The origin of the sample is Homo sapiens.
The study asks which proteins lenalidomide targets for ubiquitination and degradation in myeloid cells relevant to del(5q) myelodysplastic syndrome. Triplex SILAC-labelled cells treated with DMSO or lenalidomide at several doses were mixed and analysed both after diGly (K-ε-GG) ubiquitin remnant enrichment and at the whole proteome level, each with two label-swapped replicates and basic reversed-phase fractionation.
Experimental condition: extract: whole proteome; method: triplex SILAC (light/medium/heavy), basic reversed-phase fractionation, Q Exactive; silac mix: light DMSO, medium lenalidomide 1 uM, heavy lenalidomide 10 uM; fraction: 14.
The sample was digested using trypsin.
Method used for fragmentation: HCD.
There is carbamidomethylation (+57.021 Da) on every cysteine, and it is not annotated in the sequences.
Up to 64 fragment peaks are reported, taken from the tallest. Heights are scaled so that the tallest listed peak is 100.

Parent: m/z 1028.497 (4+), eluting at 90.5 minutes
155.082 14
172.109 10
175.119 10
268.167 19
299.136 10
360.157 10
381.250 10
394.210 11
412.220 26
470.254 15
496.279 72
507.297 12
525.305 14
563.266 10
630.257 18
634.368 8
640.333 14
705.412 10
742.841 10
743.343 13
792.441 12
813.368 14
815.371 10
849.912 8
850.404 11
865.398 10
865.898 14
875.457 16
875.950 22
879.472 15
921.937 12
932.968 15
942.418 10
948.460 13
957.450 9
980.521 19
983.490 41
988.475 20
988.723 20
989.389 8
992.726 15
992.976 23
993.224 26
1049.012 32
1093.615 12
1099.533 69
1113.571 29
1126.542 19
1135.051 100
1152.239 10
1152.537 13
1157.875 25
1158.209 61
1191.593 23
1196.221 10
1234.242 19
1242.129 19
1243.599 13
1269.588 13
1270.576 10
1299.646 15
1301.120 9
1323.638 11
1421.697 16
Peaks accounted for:
internal PG: 155.082
y1+: 175.119
internal PGL: 268.167
b4+: 299.136
internal DPF: 360.157
internal PGLL: 381.250
b5-H2O+: 394.210
b5+: 412.220
internal PGLLD: 496.279
b6-H2O+: 507.297
b6+: 525.305
internal PCEKD: 630.257
y5+: 634.368
b7+: 640.333
y6+: 705.412
y7+: 792.441
b16++: 865.398
b16++ M+1: 865.898
y15++: 875.457
y8+: 879.472
b17++: 921.937
y16++: 932.968
b18-H2O++: 948.460
b18++: 957.450
y9+: 980.521
y17++: 983.490
y18++: 1049.012
y10+: 1093.615
y19++: 1099.533
y20-NH3++: 1126.542
y20++: 1135.051
y30+++: 1157.875
y30+++ M+1: 1158.209
y21++: 1191.593
y31+++: 1196.221
y22++: 1242.129
b12+: 1269.588
y23++: 1299.646
y25++: 1421.697
Candidate: GSPGLLDPCEKDPFDTLATMTDQQREDITSSAQFALR (prob. 99%)
Residues whose order the peaks leave open: G1-G4, P8-D12, P13-F14, Q23-D27, Q33-L36